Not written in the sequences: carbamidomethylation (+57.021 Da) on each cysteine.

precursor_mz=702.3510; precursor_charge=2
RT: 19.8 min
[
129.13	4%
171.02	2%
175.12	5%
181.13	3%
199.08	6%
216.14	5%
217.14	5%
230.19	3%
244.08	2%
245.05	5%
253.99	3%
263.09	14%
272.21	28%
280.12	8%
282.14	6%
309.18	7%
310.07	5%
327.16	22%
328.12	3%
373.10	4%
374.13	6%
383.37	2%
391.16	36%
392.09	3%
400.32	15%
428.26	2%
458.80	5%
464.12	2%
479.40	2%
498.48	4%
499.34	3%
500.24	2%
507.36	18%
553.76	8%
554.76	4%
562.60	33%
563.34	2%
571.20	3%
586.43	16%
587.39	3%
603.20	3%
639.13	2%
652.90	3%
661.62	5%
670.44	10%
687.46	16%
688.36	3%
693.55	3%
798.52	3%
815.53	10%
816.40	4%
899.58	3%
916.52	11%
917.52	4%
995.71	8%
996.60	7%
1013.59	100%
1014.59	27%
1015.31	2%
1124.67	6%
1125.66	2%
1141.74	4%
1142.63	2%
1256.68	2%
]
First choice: M[Oxidation]DQPTQTSVKPR (prob. 99%)
Molecular formula: C57H98N18O21S
Mass error: -0.0 ppm
Intensity explained: 75%
Cleavages seen: 11 of 11
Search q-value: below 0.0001
Protein match: 3-isopropylmalate dehydratase large subunit (leuC, A0QUY9)
Species: Mycolicibacterium smegmatis
Precursor neutral mass: 1402.687 Da
Order not fixed by the main ion series: none
Peak assignments: 175.12 [y1], 272.21 [y2], 400.32 [y3], 499.34 [y4], 586.43 [y5], 687.46 [y6], 815.53 [y7], 916.52 [y8], 458.80 [y8++], 1013.59 [y9], 507.36 [y9++], 1141.74 [y10], 1256.68 [y11], 263.09 [b2], 391.16 [b3], 383.37 [y3-NH3], 670.44 [y6-NH3], 798.52 [y7-NH3], 899.58 [y8-NH3], 1124.67 [y10-NH3], 562.60 [y10-H2O++], 245.05 [b2-H2O], 373.10 [b3-H2O], 374.13 [b3-NH3], 571.20 [b5-H2O], 693.55 [precursor-H2O++], 392.09 [b3 13C], 587.39 [y5 13C], 688.36 [y6 13C], 816.40 [y7 13C], 917.52 [y8 13C], 1014.59 [y9 13C], 1125.66 [y10-NH3 13C], 1142.63 [y10 13C]

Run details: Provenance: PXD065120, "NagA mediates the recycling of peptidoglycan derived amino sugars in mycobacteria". Derived from Mycolicibacterium smegmatis. Sample conditions: material: whole cells; medium: Middlebrook 7H9; time: mid-exponential phase (OD600 0.8); genotype: nagA deletion mutant. The proteins underwent trypsin digestion. These spectra were measured on Orbitrap Fusion. The fragment scans are low resolution (about ±0.5 m/z).